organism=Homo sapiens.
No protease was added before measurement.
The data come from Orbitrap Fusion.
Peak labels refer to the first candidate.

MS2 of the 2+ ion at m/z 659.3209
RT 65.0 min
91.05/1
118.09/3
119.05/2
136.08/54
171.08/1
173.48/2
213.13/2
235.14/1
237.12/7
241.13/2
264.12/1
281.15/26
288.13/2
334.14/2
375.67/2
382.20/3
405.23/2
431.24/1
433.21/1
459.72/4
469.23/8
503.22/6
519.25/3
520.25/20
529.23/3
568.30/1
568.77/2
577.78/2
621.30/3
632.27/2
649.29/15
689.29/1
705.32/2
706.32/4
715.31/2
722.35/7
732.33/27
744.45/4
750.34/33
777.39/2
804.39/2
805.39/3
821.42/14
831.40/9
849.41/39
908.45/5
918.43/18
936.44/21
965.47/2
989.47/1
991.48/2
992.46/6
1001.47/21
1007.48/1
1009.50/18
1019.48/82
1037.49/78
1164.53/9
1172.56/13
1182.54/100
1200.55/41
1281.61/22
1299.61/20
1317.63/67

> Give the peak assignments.
118.09,y1 +V
281.15,y2 +Y
382.20,y3 +T
469.23,y4 +S
568.30,y5 +V
405.23,b3 +RTF
520.25,b4 +D
649.29,b5 +E
750.34,b6 +T
375.67,b6^2
849.41,b7 +V
936.44,b8 +S
1037.49,b9 +T
519.25,b9^2
1200.55,b10 +Y
241.13,b2-17
503.22,b4-17
632.27,b5-17
732.33,b6-18
831.40,b7-18
918.43,b8-18
459.72,b8-18^2
1019.48,b9-18
1182.54,b10-18
621.30,a5
722.35,a6
821.42,a7
908.45,a8
1009.50,a9
1172.56,a10
1317.63,p
136.08,imm(Y)

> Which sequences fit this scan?
  RTFDETVSTYV - very strong

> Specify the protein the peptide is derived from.
Targeting protein for Xklp2 (TPX2, Q9ULW0), residues 315 to 325.

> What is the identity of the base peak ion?
At m/z 1182.54 the ion is b10-18, which denotes the first 10 residues (RTFDETVSTY), charge 1+ after loss of water.